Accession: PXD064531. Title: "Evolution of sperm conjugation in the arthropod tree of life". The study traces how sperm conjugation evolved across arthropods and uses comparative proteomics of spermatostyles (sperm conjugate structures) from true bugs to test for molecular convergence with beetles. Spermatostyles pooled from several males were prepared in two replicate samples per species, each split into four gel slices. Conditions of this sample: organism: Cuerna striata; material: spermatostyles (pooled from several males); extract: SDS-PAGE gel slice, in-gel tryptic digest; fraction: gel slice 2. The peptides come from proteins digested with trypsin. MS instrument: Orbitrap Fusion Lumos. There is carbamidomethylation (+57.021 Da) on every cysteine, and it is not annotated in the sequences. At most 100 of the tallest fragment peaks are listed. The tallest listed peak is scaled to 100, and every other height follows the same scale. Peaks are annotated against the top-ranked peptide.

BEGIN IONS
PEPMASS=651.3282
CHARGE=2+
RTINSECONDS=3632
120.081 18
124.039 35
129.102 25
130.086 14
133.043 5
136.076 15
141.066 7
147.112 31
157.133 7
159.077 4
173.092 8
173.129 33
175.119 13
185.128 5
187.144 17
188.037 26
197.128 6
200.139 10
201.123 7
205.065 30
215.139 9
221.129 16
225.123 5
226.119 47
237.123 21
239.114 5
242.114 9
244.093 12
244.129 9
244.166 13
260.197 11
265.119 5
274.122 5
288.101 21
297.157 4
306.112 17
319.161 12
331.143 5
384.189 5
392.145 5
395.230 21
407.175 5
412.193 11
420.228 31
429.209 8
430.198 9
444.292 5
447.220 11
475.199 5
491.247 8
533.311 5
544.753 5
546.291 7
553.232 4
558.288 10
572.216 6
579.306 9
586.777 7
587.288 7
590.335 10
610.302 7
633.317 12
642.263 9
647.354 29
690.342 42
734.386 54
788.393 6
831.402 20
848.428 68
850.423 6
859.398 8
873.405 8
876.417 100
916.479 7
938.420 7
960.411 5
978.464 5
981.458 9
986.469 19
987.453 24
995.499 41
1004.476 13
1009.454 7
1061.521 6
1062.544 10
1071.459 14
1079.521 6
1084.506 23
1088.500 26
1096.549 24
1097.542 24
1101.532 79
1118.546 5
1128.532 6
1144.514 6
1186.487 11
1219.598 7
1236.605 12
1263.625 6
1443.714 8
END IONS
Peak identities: 147.112 y1 +K | 319.161 y3 +GD | 447.220 y4 +Q | 546.291 y5 +V | 633.317 y6 +S | 690.342 y7 +G | 876.417 y8 +W | 1004.476 y9 +Q | 1101.532 y10 +P | 201.123 b2 +SI | 129.102 y1-H2O | 130.086 y1-NH3 | 244.129 y2-H2O | 429.209 y4-H2O | 430.198 y4-NH3 | 859.398 y8-NH3 | 986.469 y9-H2O | 987.453 y9-NH3 | 1084.506 y10-NH3 | 173.129 a2
Peptide call: SIPQWGSVQGDK
Estimated confidence: high
Modifications: none
Formula: C57H88N16O19
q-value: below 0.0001
Order taken from the database: S1-I2, G10-D11
Looks chimeric with: GM(ox)TFNSGGLCIK (2+), giving 205.065 b2 | 260.197 y2 | 306.112 b3 | 420.228 y3 | 533.311 y4 | 590.335 y5 | 647.354 y6 | 734.386 y7 | 848.428 y8 | 995.499 y9 | 1096.549 y10